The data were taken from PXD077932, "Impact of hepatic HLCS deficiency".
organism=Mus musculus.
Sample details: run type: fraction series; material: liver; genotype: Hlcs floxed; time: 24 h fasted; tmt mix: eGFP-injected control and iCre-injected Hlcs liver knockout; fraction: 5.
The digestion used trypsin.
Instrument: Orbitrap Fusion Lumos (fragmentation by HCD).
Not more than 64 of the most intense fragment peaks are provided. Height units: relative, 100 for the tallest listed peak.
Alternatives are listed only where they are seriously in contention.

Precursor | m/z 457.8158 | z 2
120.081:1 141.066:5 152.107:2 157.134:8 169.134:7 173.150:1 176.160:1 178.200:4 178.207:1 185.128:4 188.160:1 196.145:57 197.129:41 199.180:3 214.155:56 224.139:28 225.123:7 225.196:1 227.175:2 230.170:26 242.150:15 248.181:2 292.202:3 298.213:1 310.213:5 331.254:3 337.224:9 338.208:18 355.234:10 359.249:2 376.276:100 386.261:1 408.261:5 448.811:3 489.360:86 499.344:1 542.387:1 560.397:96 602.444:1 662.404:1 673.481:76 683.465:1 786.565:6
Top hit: GAIILAK[+229.1629]
Confidence: 75%
Competing matches: GAIIALK[+229.1629] 20%
The order of two neighbouring residues is in doubt.
Fragment matches, taking the likeliest candidate: y1 at 376.276; y3 at 560.397; y4 at 673.481; y5 at 786.565; b3 at 242.150; b4 at 355.234; y1-NH3 at 359.249; y3-H2O at 542.387; b3-H2O at 224.139; b4-H2O at 337.224; a3 at 214.155; precursor-H2O(2+) at 448.811; int. AI-CO at 157.134; int. AI at 185.128; int. II-CO at 199.180; int. II at 227.175; int. AII at 298.213; tag ion at 230.170